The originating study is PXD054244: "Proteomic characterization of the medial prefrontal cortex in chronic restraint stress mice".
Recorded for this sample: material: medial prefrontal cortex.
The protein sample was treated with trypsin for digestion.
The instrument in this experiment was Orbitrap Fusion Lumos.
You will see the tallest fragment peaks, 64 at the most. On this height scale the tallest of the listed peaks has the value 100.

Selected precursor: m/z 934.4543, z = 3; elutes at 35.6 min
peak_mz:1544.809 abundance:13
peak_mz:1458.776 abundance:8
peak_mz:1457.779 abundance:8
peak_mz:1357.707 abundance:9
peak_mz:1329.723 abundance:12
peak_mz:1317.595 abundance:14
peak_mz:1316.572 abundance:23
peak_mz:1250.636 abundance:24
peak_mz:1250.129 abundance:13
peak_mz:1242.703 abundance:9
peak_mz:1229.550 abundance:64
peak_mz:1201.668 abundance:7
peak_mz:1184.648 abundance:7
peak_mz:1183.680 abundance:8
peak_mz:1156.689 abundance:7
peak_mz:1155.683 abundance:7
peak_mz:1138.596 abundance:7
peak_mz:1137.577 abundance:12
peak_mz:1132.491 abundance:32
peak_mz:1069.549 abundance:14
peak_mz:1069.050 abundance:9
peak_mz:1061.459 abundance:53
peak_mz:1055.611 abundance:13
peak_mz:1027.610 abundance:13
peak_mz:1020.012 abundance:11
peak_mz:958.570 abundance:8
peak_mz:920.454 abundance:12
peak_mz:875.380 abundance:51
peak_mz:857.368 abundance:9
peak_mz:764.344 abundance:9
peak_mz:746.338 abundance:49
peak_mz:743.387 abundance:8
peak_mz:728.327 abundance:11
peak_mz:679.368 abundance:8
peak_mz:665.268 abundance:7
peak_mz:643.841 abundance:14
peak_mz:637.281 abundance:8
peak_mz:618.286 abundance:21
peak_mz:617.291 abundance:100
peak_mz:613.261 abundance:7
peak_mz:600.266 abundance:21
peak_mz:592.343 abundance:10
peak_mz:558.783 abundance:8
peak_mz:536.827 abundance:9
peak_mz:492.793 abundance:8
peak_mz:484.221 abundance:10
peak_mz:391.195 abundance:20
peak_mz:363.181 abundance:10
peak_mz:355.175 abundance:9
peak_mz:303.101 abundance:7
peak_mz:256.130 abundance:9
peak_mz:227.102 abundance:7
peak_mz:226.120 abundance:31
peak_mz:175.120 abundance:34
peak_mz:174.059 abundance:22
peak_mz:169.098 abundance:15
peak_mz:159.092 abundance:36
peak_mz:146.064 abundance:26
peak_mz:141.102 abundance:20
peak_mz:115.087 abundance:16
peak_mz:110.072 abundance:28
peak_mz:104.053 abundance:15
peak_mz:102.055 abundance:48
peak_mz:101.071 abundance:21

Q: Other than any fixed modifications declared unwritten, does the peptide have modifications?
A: Yes. What should be reported: acetylation on the N-terminus.

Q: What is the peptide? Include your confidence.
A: (+42.01)-MEPQHVRPVLGAQSPAWEEPESER
Certainty: 99%

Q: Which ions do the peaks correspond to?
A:
101.07,Imm-Q
102.06,Imm-E
104.05,Imm-M
110.07,Imm-H
141.10,int(PA-CO)
146.06,a1
159.09,Imm-W
169.10,int(PA)
174.06,b1
175.12,y1
226.12,int(PQ)
227.10,int(EP)
256.13,int(SPA)
303.10,b2
355.18,int(PAW)
363.18,int(PQH)
391.20,y3
484.22,int(PAWE)
558.78,b9++
600.27,y5-NH3
613.26,int(PAWEE)
617.29,y5
637.28,a5
643.84,b11++
665.27,b5
679.37,b12++
728.33,y6-H2O
743.39,b13++
746.34,y6
764.34,b6
857.37,y7-H2O
875.38,y7
920.45,b7
1020.01,b18-NH3++
1061.46,y8
1069.05,y19++
1069.55,y19++ M+1
1132.49,y9
1137.58,y20++
1229.55,y10
1250.13,y22++
1250.64,y22++ M+1
1316.57,y11
1329.72,a12
1357.71,b12

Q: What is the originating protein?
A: Diacylglycerol kinase (Dgkh, A0A2I3BQ48), residues 1 to 24.

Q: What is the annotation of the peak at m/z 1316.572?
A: The ion y11 accounts for m/z 1316.572: the last 11 residues (SPAWEEPESER), charge 1+.

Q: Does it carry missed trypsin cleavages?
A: Zero missed sites.